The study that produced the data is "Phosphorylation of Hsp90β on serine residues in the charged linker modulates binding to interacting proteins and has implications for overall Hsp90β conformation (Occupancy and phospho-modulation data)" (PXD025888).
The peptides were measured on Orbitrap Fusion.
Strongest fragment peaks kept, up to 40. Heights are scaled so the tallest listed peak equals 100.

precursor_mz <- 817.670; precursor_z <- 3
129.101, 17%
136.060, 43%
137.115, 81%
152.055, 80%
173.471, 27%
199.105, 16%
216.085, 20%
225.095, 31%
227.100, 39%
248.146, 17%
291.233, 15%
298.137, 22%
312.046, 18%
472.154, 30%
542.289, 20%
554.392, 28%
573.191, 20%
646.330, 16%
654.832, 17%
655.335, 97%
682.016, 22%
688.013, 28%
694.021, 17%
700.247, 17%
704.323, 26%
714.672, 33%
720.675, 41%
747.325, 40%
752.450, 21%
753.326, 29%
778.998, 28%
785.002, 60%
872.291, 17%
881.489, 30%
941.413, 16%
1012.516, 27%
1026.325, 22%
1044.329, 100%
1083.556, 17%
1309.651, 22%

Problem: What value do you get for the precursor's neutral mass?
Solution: Using (m/z − 1.00728) × 3, the mass is 2449.988 Da.

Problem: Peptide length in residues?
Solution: 21 residues in total.

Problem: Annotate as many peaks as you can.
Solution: y2+ (291.233), y4+ (554.392), y11++ (704.323), b2+ (225.095), b4+ (472.154), b6+ (700.247), b8+ (872.291), b10+ (1044.329), y1-H2O+ (137.115), y6-H3PO4+ (752.450), y7-H3PO4+ (881.489), y9-H3PO4++ (542.289), y11-H3PO4+ (1309.651), y11-H3PO4++ (655.335), y12-NH3++ (753.326), b10-H2O+ (1026.325), parent-H3PO4+++ (785.002), internal-PE-CO (199.105), internal-PE (227.100), internal-PEA (298.137), internal-PMGDGD (573.191)

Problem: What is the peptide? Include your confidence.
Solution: HSC(cam)SPMGDGDPEAMEES(ph)PR(+10)K(+8)K(+8)
Reliability: 99%

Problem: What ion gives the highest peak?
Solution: m/z 1044.329 = b10+; the first 10 residues (HSCSPMGDGD), charge 1+.

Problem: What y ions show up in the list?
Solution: y2, y4 and y11.

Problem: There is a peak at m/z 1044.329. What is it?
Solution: The signal at m/z 1044.329 is annotated b10+: the first 10 residues (HSCSPMGDGD), charge 1+.

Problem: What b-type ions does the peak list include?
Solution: b2, b4, b6, b8 and b10.